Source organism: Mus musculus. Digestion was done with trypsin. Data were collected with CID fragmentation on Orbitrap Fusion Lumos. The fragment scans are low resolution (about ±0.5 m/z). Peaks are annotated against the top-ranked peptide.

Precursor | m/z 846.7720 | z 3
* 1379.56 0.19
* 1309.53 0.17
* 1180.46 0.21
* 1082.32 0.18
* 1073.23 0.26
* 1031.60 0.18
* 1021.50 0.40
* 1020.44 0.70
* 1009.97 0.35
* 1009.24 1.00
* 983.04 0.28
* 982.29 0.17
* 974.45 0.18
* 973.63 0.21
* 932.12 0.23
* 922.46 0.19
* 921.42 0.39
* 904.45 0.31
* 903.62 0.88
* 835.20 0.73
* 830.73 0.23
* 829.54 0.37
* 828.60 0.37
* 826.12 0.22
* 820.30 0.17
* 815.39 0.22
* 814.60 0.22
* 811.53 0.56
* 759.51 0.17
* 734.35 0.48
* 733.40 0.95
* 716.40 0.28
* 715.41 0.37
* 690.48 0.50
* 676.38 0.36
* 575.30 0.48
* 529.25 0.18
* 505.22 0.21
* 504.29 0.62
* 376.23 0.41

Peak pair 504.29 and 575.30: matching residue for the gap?
The gap equals 71.01 and corresponds to alanine (A), which has a residue mass of 71.04.

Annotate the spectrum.
376.23 is y_1 +K[TMT6plex] | 504.29 is y_2 +Q | 575.30 is y_3 +A | 676.38 is y_4 +T | 733.40 is y_5 +G | 1031.60 is y_8 +NAL | 529.25 is b_3 +[TMT6plex]-PSD | 921.42 is b_7 | 1020.44 is b_8 +V | 1180.46 is b_9 +C[Carbamidomethyl] | 1379.56 is b_11 +QA | 690.48 is b_11++ | 811.53 is b_13++ +QN | 903.62 is b_15++ +AL | 932.12 is b_16++ +G | 982.29 is b_17++ +T | 1082.32 is b_19++ +AQ | 715.41 is y_5-H2O | 973.63 is b_17-H2O++ | 1009.24 is b_18-H2O++ | 1073.23 is b_19-H2O++ | 505.22 is y_2 M+1 | 734.35 is y_5 M+1 | 922.46 is b_7 M+1 | 1021.50 is b_8 M+1

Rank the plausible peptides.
{"[TMT6plex]-PSDAGTYVC[Carbamidomethyl]QAQNALGTAQK[TMT6plex]": "98%"}

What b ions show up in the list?
b3, b7, b8, b9, b11, b13, b15, b16, b17 and b19.

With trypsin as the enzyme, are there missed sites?
No missed cleavages.

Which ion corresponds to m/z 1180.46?
That's b_9 at m/z 1180.46, in other words the first 9 residues (PSDAGTYVC), charge 1+.

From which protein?
Basement membrane-specific heparan sulfate proteoglycan core protein (Hspg2, Q05793), residues 2498 to 2517.